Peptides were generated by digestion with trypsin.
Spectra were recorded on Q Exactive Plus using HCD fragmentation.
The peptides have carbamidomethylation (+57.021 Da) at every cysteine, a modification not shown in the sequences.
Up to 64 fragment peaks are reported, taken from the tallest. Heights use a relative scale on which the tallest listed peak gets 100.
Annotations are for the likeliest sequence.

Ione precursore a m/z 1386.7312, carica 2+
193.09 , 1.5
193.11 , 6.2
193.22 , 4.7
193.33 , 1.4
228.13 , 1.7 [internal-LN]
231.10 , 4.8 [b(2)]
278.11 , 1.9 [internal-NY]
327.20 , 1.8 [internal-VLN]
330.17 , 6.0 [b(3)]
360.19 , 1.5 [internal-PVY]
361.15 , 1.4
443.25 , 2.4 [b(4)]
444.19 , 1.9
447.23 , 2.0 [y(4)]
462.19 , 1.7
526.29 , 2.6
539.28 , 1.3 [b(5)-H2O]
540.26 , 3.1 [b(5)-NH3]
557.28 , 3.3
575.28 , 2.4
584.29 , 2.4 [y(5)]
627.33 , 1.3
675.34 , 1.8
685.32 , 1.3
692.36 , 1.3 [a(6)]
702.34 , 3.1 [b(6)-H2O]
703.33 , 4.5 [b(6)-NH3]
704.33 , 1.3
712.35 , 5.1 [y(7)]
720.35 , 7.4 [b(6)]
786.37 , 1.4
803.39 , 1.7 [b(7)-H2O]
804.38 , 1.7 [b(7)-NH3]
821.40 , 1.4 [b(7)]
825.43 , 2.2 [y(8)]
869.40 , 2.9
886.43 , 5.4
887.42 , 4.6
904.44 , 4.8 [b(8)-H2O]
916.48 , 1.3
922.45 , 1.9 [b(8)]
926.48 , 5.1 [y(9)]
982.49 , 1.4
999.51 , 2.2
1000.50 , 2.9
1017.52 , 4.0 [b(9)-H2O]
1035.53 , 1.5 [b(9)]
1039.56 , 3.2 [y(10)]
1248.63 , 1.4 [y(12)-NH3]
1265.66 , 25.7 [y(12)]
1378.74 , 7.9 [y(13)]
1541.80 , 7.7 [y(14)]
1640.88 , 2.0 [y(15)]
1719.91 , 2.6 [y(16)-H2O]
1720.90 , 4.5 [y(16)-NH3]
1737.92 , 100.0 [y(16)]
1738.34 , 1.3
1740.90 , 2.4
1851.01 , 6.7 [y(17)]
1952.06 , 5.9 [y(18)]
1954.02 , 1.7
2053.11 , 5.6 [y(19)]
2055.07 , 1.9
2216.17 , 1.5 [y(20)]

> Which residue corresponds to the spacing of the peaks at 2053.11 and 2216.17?
The spacing comes out at 163.06. That corresponds to tyrosine (Y), residue mass 163.06.

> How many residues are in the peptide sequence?
25 amino acid residues.

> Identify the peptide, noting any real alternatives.
TEVLNYTTIPVYLPEITIGAHQGSR
Certainty: 0.99

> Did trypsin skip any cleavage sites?
The peptide contains none.

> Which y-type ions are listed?
y4, y5, y7, y8, y9, y10, y12, y13, y14, y15, y16, y17, y18, y19 and y20.